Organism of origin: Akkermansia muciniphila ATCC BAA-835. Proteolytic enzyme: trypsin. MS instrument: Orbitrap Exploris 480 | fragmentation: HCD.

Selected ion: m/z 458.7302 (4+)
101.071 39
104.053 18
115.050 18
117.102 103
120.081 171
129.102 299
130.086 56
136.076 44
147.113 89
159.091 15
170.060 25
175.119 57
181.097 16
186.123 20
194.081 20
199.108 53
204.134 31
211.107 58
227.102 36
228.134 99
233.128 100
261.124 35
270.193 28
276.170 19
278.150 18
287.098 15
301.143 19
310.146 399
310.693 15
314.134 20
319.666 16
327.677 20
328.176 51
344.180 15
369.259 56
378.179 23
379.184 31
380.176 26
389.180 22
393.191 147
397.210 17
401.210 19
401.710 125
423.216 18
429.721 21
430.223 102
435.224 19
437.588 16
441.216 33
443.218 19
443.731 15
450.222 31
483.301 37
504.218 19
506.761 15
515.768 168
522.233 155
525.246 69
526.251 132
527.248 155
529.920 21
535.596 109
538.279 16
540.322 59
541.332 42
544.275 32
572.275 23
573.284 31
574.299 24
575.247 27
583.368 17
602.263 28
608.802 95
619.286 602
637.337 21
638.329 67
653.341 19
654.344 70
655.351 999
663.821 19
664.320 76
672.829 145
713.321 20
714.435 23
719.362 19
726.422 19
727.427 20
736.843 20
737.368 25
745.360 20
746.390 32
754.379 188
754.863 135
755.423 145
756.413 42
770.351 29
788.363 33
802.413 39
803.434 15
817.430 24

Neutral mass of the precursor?
1830.892 Da. Working: subtract the proton mass 1.00728 from the m/z, then multiply by 4.

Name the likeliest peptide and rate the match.
VQPYQADSRKDFSYK, probability 99%

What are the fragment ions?
y1 147.113
y3 397.210
y3++ 199.108
y4 544.275
y8++ 515.768
y8+++ 344.180
y9++ 573.284
y10++ 608.802
y11++ 672.829
y13+++ 535.596
b2 228.134
y1-H2O 129.102
y1-NH3 130.086
y3-NH3 380.176
y4-NH3 527.248
y8-H2O++ 506.761
y11-H2O++ 663.821
y11-NH3++ 664.320
y12-H2O++ 745.360
b2-NH3 211.107
int QPY 389.180
int PYQAD 575.247
imm(Q) 101.071
imm(F) 120.081
imm(Y) 136.076
Probable second peptide in the scan: RIVNGDVPESMR, 3+, precursor 458.24. Ions: y1 175.119, b2 270.193, b3 369.259, y3 393.191, b4 483.301, y4 522.233, b5 540.322, y5 619.286, b6 655.351